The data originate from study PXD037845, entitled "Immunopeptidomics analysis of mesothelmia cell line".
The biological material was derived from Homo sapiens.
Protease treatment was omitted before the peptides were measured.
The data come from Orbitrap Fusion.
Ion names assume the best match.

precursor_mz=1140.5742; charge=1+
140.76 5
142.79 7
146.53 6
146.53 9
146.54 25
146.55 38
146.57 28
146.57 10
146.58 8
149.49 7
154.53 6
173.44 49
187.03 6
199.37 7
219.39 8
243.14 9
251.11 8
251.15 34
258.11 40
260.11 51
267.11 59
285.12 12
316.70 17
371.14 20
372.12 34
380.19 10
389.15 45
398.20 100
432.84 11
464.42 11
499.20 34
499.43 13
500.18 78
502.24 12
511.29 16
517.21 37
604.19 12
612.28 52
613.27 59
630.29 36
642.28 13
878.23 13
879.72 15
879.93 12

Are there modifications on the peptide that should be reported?
No, there is none to report.

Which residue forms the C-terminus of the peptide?
Leucine or isoleucine (L/I)

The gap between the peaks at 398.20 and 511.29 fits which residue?
The difference is 113.09, which corresponds to leucine or isoleucine (L/I), residue mass 113.08.

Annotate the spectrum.
y_3 = 398.20; y_4 = 511.29; b_2 = 258.11; b_3 = 389.15; b_4 = 517.21; b_5 = 630.29; y_2-H2O = 243.14; y_3-H2O = 380.19; b_4-H2O = 499.20; b_4-NH3 = 500.18; b_5-H2O = 612.28; b_5-NH3 = 613.27; internal IH = 251.15; internal MQ = 260.11; internal HE = 267.11

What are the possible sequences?
QEMQLIHEI, 0.99

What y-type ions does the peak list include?
y3 and y4.

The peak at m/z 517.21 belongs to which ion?
The peak at m/z 517.21 comes from b_4, that is, the first 4 residues (QEMQ), charge 1+.